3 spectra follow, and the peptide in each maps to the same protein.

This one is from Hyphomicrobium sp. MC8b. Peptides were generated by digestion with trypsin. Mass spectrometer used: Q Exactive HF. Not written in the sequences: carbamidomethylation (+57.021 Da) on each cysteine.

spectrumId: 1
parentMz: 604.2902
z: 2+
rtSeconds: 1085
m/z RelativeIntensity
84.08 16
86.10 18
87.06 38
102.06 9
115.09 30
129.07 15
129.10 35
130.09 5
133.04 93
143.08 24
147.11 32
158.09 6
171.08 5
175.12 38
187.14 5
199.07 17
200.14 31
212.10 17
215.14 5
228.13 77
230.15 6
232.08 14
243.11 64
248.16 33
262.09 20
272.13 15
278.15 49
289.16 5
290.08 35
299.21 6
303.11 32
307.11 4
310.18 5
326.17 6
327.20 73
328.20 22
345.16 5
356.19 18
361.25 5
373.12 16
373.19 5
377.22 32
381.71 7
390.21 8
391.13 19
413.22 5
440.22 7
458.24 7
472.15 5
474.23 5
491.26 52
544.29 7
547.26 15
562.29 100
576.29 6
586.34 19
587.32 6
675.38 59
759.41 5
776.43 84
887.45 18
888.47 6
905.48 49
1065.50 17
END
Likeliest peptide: AACETLATTNR (almost certain)
What each peak is: 86.10 -> imm L/I | 87.06 -> imm N | 102.06 -> imm E | 115.09 -> a2 | 133.04 -> imm C(cam) | 143.08 -> b2 | 158.09 -> y1-NH3 | 175.12 -> y1 | 272.13 -> y2-NH3 | 289.16 -> y2 | 303.11 -> b3 | 373.12 -> internal CET-H2O | 390.21 -> y3 | 391.13 -> internal CET | 474.23 -> y4-NH3 | 491.26 -> y4 | 544.29 -> y5-H2O | 562.29 -> y5 | 675.38 -> y6 | 776.43 -> y7 | 1065.50 -> y9

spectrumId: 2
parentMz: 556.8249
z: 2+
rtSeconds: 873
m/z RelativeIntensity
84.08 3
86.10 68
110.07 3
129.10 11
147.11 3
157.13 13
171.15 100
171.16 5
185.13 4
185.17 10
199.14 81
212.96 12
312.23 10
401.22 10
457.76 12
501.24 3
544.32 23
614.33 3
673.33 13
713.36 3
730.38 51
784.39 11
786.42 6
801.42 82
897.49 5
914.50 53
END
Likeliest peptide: VVIAGESRGPK (almost certain)
What each peak is: 84.08 -> imm K-NH3 | 86.10 -> imm L/I | 129.10 -> y1-H2O | 147.11 -> y1 | 157.13 -> internal IA-CO | 171.15 -> a2 | 185.13 -> internal IA | 199.14 -> b2 | 312.23 -> b3 | 401.22 -> y8 2+ | 457.76 -> y9 2+ | 544.32 -> y5 | 713.36 -> y7-NH3 | 730.38 -> y7 | 784.39 -> y8-NH3 | 801.42 -> y8 | 897.49 -> y9-NH3 | 914.50 -> y9

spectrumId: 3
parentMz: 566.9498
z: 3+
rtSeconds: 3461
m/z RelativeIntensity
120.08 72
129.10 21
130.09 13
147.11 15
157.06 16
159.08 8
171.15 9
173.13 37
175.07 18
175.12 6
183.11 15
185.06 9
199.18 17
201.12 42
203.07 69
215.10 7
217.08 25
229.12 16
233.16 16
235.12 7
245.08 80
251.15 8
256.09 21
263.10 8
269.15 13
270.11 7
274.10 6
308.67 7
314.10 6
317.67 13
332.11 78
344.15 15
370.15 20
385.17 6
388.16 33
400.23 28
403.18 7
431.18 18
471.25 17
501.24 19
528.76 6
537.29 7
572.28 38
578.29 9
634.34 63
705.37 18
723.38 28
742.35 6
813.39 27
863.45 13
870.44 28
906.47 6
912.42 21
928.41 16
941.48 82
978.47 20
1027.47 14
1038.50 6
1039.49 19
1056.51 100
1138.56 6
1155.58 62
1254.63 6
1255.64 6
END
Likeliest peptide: ISDEVVDAFYREGAK (almost certain)
What each peak is: 120.08 -> imm F | 129.10 -> y1-H2O | 130.09 -> y1-NH3 | 147.11 -> y1 | 173.13 -> a2 | 183.11 -> b2-H2O | 201.12 -> b2 | 314.10 -> internal SDE-H2O | 332.11 -> internal SDE | 344.15 -> internal DEV | 431.18 -> internal SDEV | 471.25 -> y8 2+ | 528.76 -> y9 2+ | 578.29 -> y10 2+ | 723.38 -> y6 | 941.48 -> y8 | 1038.50 -> y9-H2O | 1039.49 -> y9-NH3 | 1056.51 -> y9 | 1138.56 -> y10-NH3 | 1155.58 -> y10

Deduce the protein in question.
Methionine adenosyltransferase (SAMN04488557_3453, A0A1I7NTQ4, Hyphomicrobium facile).

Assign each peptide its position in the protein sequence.
ISDEVVDAFYREGAK (25-39), AACETLATTNR (49-59), VVIAGESRGPK (60-70).

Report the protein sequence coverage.
37/401 residues (9%).